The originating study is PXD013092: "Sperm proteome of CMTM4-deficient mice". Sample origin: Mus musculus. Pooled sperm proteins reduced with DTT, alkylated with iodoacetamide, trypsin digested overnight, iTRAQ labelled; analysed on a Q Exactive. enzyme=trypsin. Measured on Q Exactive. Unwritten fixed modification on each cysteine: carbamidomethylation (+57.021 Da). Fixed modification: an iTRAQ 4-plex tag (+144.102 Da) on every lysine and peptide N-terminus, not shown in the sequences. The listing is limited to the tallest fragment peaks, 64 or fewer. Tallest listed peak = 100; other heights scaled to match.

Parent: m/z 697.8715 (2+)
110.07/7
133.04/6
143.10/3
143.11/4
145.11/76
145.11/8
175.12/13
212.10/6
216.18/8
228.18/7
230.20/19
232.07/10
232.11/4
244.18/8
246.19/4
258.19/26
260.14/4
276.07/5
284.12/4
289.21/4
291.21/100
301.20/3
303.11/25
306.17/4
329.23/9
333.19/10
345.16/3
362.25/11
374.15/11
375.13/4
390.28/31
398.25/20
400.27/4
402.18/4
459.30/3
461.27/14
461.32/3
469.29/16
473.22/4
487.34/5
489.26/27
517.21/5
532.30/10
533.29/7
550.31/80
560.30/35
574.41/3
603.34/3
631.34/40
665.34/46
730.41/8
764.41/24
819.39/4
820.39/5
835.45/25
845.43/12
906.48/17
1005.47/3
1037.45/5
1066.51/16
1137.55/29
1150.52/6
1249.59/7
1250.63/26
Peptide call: IACAAVDCVK
Conf.: high, 99%
Competing matches: none
Mods: only the fixed ones; Precursor mass error: -1.2 ppm; Matched intensity: 76%; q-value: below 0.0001; Organism: Mus musculus; Neutral mass: 1393.728 Da; Order not fixed by the main ion series: none
Explained peaks: y1 (291.21); y2 (390.28); y3 (550.31); y4 (665.34); y5 (764.41); y6 (835.45); y7 (906.48); y8 (1066.51); y9 (1137.55); b1 (258.19); b2 (329.23); b3 (489.26); b4 (560.30); b5 (631.34); b6 (730.41); b7 (845.43); b8 (1005.47); y3-H2O (532.30); y3-NH3 (533.29); a1 (230.20); a3 (461.27); a5 (603.34); internal-AC (232.07); internal-DC (276.07); internal-ACA (303.11); internal-ACAA (374.15); internal-VDC (375.13); internal-CAAV (402.18); imm(C(cam)) (133.04); cleaved tag (145.11)